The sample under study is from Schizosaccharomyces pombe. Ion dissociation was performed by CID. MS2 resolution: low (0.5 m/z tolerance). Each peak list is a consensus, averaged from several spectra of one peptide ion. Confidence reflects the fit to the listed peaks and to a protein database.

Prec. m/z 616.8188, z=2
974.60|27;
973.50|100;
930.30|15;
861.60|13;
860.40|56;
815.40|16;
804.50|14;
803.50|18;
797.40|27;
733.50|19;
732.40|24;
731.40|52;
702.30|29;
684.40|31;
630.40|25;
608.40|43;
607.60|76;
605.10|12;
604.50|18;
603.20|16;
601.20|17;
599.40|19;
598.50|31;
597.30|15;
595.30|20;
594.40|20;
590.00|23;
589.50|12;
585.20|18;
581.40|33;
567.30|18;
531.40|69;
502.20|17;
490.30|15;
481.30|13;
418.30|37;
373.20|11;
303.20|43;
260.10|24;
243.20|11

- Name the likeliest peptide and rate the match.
  VC(+57.02)LETVIDQR - firm

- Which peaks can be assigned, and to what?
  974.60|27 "y8 13C";
973.50|100 "y8";
930.30|15 "?";
861.60|13 "y7 13C";
860.40|56 "y7";
815.40|16 "b7";
804.50|14 "?";
803.50|18 "?";
797.40|27 "b7-H2O";
733.50|19 "?";
732.40|24 "y6 13C";
731.40|52 "y6";
702.30|29 "b6";
684.40|31 "b6-H2O";
630.40|25 "y5";
608.40|43 "?";
607.60|76 "precursor-H2O 2+";
605.10|12 "?";
604.50|18 "?";
603.20|16 "b5";
601.20|17 "?";
599.40|19 "?";
598.50|31 "?";
597.30|15 "?";
595.30|20 "?";
594.40|20 "?";
590.00|23 "?";
589.50|12 "?";
585.20|18 "b5-H2O";
581.40|33 "?";
567.30|18 "y9 2+";
531.40|69 "y4";
502.20|17 "b4";
490.30|15 "?";
481.30|13 "?";
418.30|37 "y3";
373.20|11 "b3";
303.20|43 "y2";
260.10|24 "b2";
243.20|11 "?"

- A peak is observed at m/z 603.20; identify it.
  m/z 603.20 is b5: the first 5 residues (VCLET), charge 1+.

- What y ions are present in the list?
  y2, y3, y4, y5, y6, y7, y8 and y9.